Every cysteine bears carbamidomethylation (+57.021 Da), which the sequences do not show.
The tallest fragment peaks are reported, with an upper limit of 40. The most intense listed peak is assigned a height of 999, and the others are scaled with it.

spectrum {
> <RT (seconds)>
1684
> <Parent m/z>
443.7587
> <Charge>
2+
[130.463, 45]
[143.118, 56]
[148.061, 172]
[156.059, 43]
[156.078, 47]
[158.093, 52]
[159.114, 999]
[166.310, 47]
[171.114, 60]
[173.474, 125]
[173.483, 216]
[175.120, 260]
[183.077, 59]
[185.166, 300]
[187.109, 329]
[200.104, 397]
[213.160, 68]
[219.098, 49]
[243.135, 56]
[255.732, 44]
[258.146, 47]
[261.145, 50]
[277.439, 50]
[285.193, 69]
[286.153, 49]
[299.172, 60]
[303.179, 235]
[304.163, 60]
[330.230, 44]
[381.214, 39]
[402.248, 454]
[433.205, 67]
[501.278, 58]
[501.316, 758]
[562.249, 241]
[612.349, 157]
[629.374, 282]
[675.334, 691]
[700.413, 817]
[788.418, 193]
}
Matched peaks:
175.12  y1 +R
303.18  y3 +AG
402.25  y4 +V
501.32  y5 +V
629.37  y6 +Q
700.41  y7 +A
187.11  b2 +SV
258.15  b3 +A
158.09  y1-17
286.15  y3-17
612.35  y6-17
159.11  a2
143.12  internal VA-28
171.11  internal VA
200.10  internal AQ
299.17  internal VAQ
Candidate sequences:
1. SVAQVVAGR	confident
Modified residues: none
Precursor mass error: -0.4 ppm
Intensity explained: 64%
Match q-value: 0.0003
Protein: Aconitate hydratase A (DVU_1064, Q72D65)
Protein positions: 307-315
Measured neutral mass: 885.503 Da

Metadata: Species sampled: Nitratidesulfovibrio vulgaris str. Hildenborough. The proteins were cleaved with trypsin. For these measurements the instrument was Orbitrap Fusion and fragmentation was done by HCD.